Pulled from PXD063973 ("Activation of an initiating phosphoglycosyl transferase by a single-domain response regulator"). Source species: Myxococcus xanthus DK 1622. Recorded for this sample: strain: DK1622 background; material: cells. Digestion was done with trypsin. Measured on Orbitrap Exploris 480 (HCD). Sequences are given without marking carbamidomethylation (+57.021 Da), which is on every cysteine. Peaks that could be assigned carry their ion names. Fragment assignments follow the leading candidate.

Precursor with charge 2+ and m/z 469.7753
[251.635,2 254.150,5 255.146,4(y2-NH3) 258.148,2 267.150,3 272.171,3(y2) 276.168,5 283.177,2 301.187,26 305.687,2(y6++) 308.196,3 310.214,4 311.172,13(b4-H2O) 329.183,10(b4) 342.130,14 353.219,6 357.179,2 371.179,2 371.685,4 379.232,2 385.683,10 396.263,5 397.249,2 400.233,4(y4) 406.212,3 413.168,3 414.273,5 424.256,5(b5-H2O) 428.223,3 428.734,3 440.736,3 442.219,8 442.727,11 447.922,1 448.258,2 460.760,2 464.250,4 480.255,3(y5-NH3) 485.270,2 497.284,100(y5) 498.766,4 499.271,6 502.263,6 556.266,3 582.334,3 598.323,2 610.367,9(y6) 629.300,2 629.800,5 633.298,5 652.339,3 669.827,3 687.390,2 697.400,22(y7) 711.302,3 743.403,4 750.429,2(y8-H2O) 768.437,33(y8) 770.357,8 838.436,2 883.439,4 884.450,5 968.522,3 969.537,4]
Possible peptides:
#1 GIASLPGAPR (confidence 99%)
Backbone bonds with an ion: 6 of 9
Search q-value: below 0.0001
Source protein: Chemotaxis protein CheW (cheW, Q1D8X1)
Taxon: Myxococcus xanthus
Stretches of unproven order: G1-I2, G7-A8, P9-R10
Looks chimeric with: TYRPDHLIPEDAYPGK, charge 4, m/z 468.74; its peaks: y3 301.187, y4 464.250, b5 633.298, b6 770.357, b7 883.439